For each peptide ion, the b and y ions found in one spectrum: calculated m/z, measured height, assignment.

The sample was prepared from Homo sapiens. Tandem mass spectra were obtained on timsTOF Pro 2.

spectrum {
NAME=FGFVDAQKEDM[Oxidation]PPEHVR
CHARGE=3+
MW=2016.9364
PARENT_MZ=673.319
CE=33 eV
mz         Abundance  Ion
1125.499   43         y9
907.431    60         y15^2
833.896    92         y14^2
784.362    100        y13^2
734.394    39         y6
726.849    67         y12^2
}

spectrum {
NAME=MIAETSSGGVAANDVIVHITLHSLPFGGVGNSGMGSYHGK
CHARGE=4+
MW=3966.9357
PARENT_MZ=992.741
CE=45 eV
mz         Abundance  Ion
1454.648   47         y15
1226.613   78         y24^2
1152.586   62         b23^2
1094.468   44         y11
1004.472   48         b11
832.896    58         y17^2
776.354    88         y16^2
720.323    40         b7
648.310    38         y6
546.259    68         b5
445.212    78         b4
341.193    58         y3
316.169    100        b3
245.132    52         b2
}

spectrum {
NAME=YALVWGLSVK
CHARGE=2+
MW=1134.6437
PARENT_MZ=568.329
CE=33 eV
mz         Abundance  Ion
972.588    46         y9
901.551    100        y8
803.445    24         b7
788.466    45         y7
689.398    96         y6
633.340    36         b5
503.319    65         y5
446.297    24         y4
348.192    40         b3
333.213    49         y3
235.108    23         b2
}

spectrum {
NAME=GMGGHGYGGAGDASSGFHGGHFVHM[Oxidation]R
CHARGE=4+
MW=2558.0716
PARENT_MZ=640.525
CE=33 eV
mz         Abundance  Ion
1017.384   56         b12
950.419    99         y19^2
902.357    45         b11
857.879    29         y16^2
705.350    50         y5
692.820    99         y12^2
660.256    78         b7
649.304    100        y11^2
558.282    72         y4
}

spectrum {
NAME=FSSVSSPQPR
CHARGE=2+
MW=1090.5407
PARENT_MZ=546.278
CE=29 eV
mz         Abundance  Ion
944.480    61         y9
917.436    85         b9
857.448    85         y8
770.416    62         y7
671.347    62         y6
584.315    92         y5
508.240    100        b5
497.283    60         y4
}